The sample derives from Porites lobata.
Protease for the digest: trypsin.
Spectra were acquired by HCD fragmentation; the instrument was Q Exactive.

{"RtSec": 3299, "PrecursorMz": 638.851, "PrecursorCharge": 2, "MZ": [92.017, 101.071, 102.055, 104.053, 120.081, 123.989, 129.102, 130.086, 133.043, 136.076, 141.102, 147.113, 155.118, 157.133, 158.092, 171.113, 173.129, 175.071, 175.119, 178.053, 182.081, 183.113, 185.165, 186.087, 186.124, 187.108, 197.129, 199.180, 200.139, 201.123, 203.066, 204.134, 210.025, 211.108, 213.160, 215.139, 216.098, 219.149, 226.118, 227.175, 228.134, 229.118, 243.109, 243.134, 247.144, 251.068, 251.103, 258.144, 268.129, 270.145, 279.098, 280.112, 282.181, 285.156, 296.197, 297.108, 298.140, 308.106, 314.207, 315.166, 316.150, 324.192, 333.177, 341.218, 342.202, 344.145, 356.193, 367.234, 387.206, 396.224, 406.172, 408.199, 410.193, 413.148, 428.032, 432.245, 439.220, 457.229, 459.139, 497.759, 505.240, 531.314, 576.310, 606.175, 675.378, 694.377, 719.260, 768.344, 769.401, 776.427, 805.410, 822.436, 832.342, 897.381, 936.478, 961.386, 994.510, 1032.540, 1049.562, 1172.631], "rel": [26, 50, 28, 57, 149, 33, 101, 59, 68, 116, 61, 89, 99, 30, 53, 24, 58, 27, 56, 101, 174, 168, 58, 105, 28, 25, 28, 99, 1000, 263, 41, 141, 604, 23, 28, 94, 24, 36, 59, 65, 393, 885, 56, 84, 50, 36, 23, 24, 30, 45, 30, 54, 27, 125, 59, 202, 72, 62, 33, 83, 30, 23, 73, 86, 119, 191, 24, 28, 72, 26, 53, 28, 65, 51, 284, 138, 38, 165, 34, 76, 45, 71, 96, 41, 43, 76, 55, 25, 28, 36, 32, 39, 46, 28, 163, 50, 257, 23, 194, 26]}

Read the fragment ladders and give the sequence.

Precursor m/z 638.851 at 2+ works out to 1275.687 Da neutral mass.

The y ladder begins at 19.018 (water plus a proton) and is read from the C-terminus:
y1 147.113: +128.095 = K
y2 204.134: +57.021 = G
y3 333.177: +129.043 = E
y4 432.245: +99.068 = V
y5 531.314: +99.069 = V
y6 694.377: +163.063 = Y
y7 822.436: +128.059 = Q
y8 936.478: +114.042 = N
y9 1049.562: +113.084 = L/I
Taking the last y ion from MH+ leaves 227.13 = a gap consistent with A + R, or L/I + N, or Q + V

b series, reading in from the N-terminus, initial value a proton (1.007):
b2 228.134: +227.127 = a gap consistent with A + R, or L/I + N, or Q + V
b3 341.218: +113.084 = L/I

What the steps support is <gap 227.127>LNQYVVEGK; they leave the rest open. L is written for L/I.

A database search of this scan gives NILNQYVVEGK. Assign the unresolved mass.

NI accounts for the 227.127 gap (calc. 227.127).
The whole peptide comes to 1275.682 Da, against 1275.687 measured.

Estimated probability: 99%
What each peak is: imm. Q = 101.07 | imm. E = 102.06 | y1-H2O = 129.10 | y1-NH3 = 130.09 | imm. Y = 136.08 | y1 = 147.11 | y2-H2O = 186.12 | y2-NH3 = 187.11 | a2 = 200.14 | y2 = 204.13 | b2-NH3 = 211.11 | b2 = 228.13 | y3-H2O = 315.17 | y3-NH3 = 316.15 | b3-NH3 = 324.19 | y3 = 333.18 | b3 = 341.22 | int LNQ = 356.19 | int NQY = 406.17 | y4 = 432.25 | int NQYV = 505.24 | y5 = 531.31 | y6 = 694.38 | y7-NH3 = 805.41 | y7 = 822.44 | y8 = 936.48 | y9-NH3 = 1032.54 | y9 = 1049.56